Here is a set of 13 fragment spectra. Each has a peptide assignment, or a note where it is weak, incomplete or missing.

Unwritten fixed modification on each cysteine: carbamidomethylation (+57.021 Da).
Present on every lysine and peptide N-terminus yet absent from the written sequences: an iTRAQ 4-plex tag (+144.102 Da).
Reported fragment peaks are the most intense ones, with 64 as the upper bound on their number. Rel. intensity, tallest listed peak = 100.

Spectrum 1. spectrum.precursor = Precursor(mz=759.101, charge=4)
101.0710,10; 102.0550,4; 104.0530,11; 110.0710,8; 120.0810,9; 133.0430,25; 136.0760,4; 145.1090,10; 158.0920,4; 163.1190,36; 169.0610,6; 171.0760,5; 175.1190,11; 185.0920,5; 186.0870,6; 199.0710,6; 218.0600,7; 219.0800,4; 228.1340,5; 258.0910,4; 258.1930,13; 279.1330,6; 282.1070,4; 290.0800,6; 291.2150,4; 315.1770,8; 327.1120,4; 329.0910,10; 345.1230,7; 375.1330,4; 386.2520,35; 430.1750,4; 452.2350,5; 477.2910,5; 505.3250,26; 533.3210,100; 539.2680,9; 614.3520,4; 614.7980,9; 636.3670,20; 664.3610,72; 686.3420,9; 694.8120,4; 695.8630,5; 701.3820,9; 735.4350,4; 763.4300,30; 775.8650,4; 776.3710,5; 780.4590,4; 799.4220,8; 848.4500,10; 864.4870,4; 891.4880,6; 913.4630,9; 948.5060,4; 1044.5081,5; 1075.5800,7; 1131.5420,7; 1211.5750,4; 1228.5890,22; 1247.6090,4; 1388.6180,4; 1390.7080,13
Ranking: no reliable match

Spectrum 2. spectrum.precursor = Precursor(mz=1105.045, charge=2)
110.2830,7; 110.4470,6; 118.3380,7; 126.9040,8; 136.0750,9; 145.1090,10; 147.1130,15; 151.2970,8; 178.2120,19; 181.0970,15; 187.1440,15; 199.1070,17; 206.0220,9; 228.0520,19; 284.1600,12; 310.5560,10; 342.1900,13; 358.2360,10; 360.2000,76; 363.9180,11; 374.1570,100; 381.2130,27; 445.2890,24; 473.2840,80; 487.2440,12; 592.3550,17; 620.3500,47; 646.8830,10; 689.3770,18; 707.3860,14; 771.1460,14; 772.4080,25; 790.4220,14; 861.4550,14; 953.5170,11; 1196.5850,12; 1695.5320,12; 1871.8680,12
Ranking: unassigned

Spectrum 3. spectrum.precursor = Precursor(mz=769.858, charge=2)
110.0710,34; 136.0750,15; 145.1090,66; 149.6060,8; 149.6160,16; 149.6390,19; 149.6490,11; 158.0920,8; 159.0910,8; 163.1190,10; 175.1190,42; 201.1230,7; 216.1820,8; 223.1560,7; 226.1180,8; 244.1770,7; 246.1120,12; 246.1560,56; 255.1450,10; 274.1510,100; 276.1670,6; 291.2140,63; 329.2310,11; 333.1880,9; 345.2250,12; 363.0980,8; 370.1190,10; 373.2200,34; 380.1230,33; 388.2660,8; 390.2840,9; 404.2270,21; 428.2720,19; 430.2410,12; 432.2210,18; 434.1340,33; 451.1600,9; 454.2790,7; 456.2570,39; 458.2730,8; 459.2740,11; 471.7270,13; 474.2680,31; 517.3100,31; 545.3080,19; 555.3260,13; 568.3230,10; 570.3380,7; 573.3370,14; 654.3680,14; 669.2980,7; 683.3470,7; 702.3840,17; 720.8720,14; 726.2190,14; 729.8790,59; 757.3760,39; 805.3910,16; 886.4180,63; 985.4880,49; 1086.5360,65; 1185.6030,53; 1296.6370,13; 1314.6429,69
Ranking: no confident match

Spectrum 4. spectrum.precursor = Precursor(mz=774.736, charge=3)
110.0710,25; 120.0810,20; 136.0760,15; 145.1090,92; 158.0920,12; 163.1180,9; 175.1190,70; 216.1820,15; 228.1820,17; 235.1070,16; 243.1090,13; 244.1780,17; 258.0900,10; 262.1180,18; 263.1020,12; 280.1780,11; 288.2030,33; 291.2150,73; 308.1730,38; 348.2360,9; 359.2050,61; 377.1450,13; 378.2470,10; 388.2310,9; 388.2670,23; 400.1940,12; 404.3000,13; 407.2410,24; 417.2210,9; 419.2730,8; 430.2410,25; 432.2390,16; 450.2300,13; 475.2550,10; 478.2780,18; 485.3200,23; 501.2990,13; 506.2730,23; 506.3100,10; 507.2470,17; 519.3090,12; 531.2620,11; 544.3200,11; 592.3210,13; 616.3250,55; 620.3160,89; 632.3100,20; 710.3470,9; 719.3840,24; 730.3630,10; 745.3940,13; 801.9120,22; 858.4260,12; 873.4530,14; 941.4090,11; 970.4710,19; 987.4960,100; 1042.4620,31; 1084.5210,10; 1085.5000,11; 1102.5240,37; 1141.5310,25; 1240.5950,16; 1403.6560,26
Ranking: unidentified

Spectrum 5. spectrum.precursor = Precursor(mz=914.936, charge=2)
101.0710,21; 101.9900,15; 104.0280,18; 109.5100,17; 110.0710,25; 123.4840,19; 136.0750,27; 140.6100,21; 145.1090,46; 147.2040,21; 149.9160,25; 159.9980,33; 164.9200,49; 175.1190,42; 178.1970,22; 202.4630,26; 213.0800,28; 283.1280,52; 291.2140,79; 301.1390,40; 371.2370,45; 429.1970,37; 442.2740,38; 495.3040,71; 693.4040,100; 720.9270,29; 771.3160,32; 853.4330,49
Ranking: no reliable match

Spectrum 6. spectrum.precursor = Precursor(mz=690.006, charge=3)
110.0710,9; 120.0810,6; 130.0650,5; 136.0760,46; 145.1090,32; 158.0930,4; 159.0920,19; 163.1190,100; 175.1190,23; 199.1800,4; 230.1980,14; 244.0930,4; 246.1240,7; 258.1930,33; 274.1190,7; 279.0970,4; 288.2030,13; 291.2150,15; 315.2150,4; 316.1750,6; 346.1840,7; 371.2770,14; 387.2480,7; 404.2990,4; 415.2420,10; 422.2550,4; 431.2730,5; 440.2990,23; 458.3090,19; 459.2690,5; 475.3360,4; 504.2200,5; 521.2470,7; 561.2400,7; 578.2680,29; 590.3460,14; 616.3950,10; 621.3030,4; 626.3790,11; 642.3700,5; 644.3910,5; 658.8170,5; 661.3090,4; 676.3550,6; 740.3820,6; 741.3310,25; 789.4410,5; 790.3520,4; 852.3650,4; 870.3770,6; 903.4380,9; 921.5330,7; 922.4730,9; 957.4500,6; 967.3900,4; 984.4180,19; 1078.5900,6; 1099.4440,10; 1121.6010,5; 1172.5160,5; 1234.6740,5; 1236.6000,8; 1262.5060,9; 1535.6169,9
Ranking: unidentified

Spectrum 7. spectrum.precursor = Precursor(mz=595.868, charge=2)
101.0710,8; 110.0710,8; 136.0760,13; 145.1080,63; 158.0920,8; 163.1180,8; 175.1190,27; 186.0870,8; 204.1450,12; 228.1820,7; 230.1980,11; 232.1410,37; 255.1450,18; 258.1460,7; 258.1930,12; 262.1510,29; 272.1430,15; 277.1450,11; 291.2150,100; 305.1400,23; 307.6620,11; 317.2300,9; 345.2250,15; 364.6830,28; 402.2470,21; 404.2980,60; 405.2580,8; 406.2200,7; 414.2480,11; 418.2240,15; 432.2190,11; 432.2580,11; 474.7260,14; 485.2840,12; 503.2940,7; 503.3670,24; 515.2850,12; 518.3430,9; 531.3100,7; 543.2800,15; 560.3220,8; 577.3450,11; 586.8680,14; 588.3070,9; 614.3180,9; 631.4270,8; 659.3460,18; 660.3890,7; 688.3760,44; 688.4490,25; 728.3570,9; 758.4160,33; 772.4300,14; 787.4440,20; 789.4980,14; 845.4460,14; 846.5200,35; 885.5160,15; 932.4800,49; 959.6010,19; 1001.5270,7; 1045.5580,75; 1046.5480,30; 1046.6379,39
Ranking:
1) SISQNLLK - 0.75
Annotation: 101.0710 (immonium Q); 145.1080 (cleaved tag); 204.1450 (a1+); 232.1410 (b1+); 291.2150 (y1+); 317.2300 (a2+); 345.2250 (b2+); 404.2980 (y2+); 414.2480 (b3-H2O+); 432.2580 (b3+); 560.3220 (b4+); 586.8680 (parent-H2O++); 631.4270 (y4+); 787.4440 (b6+); 846.5200 (y6+); 959.6010 (y7+)

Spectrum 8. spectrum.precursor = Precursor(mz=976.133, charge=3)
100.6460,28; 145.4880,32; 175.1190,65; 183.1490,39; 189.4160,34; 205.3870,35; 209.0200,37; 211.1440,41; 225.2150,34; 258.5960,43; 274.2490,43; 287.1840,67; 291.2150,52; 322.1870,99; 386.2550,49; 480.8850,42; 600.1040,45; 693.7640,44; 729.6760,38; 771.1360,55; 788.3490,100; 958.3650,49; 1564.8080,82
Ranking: unknown

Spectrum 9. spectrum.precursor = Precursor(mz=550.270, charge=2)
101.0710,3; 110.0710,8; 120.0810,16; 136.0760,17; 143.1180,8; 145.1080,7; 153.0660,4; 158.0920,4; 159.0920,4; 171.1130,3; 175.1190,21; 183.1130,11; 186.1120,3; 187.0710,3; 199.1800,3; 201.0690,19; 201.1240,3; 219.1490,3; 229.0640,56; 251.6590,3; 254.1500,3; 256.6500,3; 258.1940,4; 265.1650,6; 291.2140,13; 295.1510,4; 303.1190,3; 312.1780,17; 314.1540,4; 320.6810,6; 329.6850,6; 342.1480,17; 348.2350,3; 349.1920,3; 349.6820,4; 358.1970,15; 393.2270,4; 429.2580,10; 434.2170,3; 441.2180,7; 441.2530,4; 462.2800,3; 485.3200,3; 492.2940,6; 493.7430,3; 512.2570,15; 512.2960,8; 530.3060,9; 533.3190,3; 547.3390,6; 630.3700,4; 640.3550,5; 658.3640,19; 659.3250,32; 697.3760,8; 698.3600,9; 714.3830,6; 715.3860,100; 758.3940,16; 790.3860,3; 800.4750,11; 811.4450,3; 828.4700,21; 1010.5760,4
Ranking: not identified

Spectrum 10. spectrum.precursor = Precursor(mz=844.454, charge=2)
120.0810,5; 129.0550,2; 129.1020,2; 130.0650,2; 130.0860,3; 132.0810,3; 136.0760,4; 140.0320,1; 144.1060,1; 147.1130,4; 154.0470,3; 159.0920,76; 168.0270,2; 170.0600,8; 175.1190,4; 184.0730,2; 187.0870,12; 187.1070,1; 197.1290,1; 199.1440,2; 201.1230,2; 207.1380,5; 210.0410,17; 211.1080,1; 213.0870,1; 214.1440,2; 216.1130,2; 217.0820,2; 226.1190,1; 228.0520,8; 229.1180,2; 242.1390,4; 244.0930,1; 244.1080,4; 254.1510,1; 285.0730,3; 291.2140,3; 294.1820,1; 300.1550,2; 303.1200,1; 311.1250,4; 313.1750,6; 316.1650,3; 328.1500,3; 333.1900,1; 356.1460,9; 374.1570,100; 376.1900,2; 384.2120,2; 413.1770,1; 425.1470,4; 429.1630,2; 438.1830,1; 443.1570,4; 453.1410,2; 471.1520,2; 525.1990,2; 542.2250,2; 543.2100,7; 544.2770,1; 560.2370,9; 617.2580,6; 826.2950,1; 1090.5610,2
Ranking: no reliable match

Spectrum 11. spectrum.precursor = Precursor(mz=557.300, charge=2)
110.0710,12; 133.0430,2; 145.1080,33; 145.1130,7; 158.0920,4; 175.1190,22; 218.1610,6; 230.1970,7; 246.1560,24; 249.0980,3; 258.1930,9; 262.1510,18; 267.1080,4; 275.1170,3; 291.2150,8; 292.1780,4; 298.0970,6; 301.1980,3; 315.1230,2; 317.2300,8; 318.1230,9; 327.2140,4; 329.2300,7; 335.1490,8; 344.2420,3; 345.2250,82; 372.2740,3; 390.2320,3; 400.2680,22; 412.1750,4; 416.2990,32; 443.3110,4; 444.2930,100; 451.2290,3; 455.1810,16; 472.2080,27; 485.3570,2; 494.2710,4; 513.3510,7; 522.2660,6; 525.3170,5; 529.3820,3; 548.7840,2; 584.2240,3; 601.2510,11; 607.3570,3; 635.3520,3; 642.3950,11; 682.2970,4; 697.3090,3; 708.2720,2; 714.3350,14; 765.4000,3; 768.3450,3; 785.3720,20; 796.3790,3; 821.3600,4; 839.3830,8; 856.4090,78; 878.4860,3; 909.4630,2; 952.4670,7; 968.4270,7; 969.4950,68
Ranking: not identified

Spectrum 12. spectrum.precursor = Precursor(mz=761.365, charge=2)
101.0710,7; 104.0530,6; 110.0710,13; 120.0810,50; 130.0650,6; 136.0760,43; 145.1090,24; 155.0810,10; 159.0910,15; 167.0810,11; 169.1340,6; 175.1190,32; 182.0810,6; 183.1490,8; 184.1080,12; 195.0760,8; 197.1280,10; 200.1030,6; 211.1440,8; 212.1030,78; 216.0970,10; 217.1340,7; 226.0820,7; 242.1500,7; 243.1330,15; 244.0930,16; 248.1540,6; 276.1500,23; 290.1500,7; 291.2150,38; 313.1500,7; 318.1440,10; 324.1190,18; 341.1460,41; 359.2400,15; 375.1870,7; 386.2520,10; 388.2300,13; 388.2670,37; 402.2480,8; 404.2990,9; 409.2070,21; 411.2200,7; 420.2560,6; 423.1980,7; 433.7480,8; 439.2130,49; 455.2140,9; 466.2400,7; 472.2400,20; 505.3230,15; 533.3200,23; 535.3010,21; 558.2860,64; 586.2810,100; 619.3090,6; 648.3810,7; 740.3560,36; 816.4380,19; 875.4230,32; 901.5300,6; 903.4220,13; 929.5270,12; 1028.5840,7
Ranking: not identified

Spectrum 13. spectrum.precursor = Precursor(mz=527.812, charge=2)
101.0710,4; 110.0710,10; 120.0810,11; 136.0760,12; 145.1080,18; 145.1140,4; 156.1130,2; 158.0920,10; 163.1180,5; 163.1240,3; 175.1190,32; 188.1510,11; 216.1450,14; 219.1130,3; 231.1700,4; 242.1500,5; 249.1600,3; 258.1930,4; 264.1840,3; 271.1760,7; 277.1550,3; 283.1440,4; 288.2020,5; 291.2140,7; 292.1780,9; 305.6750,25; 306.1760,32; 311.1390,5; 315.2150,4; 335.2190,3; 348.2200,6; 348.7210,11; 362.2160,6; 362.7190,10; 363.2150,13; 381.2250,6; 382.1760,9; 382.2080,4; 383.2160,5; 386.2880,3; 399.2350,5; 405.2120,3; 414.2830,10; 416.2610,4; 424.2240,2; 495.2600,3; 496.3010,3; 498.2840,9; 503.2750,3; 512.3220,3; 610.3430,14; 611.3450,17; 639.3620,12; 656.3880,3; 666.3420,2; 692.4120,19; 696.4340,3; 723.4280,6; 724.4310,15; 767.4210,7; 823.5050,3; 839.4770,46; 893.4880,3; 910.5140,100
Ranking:
1) AFYLQLR - 0.65
Annotation: 101.0710 (immonium Q); 120.0810 (immonium F); 136.0760 (immonium Y); 145.1080 (cleaved tag); 158.0920 (y1-NH3+); 175.1190 (y1+); 188.1510 (a1+); 216.1450 (b1+); 271.1760 (y2-NH3+); 288.2020 (y2+); 335.2190 (a2+); 363.2150 (b2+); 399.2350 (y3-NH3+); 405.2120 (int. YLQ); 416.2610 (y3+); 424.2240 (int. FYL); 498.2840 (a3+); 512.3220 (y4-NH3+); 639.3620 (b4+); 692.4120 (y5+); 767.4210 (b5+); 839.4770 (y6+)

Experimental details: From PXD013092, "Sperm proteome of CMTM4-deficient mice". The sample analysed here came from Mus musculus. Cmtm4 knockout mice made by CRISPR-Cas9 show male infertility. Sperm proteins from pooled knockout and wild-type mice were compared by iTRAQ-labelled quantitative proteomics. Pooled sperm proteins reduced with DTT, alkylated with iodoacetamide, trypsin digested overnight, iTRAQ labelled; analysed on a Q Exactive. Sample details: material: sperm; itraq mix: Cmtm4 knockout and wild type. The proteins had been digested by trypsin. Recorded on Q Exactive.